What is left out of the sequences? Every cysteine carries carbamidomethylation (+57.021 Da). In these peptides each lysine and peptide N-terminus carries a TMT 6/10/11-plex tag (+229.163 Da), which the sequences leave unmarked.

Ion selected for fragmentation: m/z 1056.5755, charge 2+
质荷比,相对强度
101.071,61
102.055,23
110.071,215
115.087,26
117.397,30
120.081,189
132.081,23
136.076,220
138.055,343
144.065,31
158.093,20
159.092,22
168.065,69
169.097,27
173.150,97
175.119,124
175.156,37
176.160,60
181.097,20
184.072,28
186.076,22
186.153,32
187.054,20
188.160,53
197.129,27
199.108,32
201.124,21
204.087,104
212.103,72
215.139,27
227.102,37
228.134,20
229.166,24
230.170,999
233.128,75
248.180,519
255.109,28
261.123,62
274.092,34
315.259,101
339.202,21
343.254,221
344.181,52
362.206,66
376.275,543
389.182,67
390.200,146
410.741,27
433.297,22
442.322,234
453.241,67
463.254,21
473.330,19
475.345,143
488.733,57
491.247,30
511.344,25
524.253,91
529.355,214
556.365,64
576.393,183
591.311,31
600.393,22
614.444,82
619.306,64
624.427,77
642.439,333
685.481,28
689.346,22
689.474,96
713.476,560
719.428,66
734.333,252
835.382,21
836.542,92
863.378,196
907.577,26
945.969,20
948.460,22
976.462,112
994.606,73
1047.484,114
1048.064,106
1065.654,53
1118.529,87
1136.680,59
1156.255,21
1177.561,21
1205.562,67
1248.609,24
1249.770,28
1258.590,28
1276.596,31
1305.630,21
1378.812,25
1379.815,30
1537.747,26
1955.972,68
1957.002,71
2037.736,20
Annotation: 376.275: y(1)+ +K, 475.345: y(2)+ +V, 576.393: y(3)+ +T, 689.474: y(4)+ +L, 836.542: y(5)+ +F, 907.577: y(6)+ +A, 994.606: y(7)+ +S, 1065.654: y(8)+ +A, 1136.680: y(9)+ +A, 1249.770: y(10)+ +L, 1378.812: y(11)+ +E, 390.200: b(1)+ +C, 491.247: b(2)+ +T, 619.306: b(3)+ +Q, 734.333: b(4)+ +D, 863.378: b(5)+ +E, 976.462: b(6)+ +L, 1047.484: b(7)+ +A, 1118.529: b(8)+ +A, 1205.562: b(9)+ +S, 1276.596: b(10)+ +A, 1258.590: b(10)-H2O+, 362.206: a(1)+, 463.254: a(2)+, 591.311: a(3)+, 835.382: a(5)+, 948.460: a(6)+, 1248.609: a(10)+, 1048.064: prec-NH3++, 101.071: Q immonium, 102.055: E immonium, 120.081: F immonium, 230.170: cleaved tag, 1379.815: y(11)+ isotope
Matches: {"CTQDELAASAFLTVK": "99%"}
Mods: only the fixed ones
Precursor mass error: +1.2 ppm
Bond coverage: 14 of 14
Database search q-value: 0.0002
Protein match: Scinderin like b (scinlb, A0A669DXB4)
Residues: 488-502
Species: Oreochromis niloticus
Observed mass: 2111.136 Da
Residues whose order the peaks leave open: none

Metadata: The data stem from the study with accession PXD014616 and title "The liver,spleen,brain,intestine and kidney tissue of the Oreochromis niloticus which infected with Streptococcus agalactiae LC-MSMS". Sample: Oreochromis niloticus niloticus. Experimental condition: fraction: 10. Cleaved with trypsin. Peptides were fragmented with HCD and the spectra were recorded on Q Exactive.